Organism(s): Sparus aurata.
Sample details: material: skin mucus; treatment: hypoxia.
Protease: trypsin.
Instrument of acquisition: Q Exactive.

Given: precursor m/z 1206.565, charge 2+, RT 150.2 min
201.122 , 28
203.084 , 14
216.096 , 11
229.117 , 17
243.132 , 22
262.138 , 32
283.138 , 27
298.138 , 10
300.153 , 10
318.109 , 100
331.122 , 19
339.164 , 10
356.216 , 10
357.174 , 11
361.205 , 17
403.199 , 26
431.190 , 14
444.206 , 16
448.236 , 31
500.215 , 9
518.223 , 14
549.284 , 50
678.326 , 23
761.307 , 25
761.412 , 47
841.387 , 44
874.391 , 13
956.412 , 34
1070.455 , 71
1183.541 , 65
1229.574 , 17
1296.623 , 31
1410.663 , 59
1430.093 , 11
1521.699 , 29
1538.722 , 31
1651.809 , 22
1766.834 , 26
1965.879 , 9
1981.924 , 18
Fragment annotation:
ion	m/z
internal LS	201.12
b2+	203.08
internal SQ	216.10
internal DL	229.12
y2+	262.14
internal ADL	300.15
b3+	318.11
internal SQD	331.12
internal QDL	357.17
y3+	361.21
a4+	403.20
b4+	431.19
internal DLSQ	444.21
y4+	448.24
b5-H2O+	500.22
b5+	518.22
y5+	549.28
y6+	678.33
b7+	761.31
y7+	841.39
b8+	874.39
y8+	956.41
y9+	1070.46
y10+	1183.54
b11+	1229.57
y11+	1296.62
y12+	1410.66
y13-NH3+	1521.70
y13+	1538.72
y14+	1651.81
y15+	1766.83
y17+	1981.92
Call: MADLSQDLQNLLNDYETSVDK - 99%
Mods: none
Molecular formula: C101H162N26O40S
Matched intensity: 86%
Backbone bonds with an ion: 18 of 20
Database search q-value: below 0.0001
Protein: Envoplakin a (evpla, A0A671YGU6)
Protein's organism: Sparus aurata
Stretches of unproven order: M1-A2, D20-K21